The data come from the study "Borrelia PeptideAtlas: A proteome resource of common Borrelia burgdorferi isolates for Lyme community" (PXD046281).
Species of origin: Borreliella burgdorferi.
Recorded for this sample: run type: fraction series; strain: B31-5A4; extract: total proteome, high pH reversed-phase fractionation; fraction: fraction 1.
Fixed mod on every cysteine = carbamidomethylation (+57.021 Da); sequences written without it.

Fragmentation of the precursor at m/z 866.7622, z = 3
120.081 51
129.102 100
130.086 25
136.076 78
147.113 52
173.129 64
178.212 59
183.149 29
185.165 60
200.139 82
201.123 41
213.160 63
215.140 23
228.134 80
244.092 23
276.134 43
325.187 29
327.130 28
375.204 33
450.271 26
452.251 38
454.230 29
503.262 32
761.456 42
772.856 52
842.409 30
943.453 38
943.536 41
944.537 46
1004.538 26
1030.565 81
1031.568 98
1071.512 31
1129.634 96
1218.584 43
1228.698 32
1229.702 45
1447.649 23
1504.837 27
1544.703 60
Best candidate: unidentified
Neutral mass: 2597.265 Da